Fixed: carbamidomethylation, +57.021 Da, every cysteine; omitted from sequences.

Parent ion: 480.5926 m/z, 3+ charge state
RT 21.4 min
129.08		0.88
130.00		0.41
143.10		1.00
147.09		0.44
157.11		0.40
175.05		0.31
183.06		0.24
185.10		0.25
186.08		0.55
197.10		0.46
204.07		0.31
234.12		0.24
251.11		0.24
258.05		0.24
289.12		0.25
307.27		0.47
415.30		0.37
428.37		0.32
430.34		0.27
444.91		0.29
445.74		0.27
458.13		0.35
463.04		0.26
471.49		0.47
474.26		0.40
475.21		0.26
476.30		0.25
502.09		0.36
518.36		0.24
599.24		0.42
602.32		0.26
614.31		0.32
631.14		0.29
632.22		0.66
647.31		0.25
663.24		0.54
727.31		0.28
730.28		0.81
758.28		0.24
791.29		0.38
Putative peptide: NVIHTGSVGTGQAAK, 0.90
Mods: none
Error: +2.2 ppm
Share of listed intensity explained: 28%
Observed mass: 1438.756 Da
Fragment annotation:
129.08,y1-H2O+
147.09,y1+
186.08,a2+
289.12,y3+
474.26,y5+
614.31,y13++
632.22,y7+
647.31,b14++
663.24,y14++

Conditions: Species: Exaiptasia diaphana. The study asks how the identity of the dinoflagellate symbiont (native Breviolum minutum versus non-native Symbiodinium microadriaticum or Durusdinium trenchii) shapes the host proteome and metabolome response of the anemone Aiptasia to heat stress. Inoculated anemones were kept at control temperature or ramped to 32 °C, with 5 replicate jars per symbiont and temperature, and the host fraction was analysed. Recorded for this sample: material: host tissue fraction (symbionts removed). Peptides were produced with trypsin as the protease. Fragmentation: HCD; instrument: Orbitrap Fusion Lumos. Fragment tolerance: 0.5 m/z.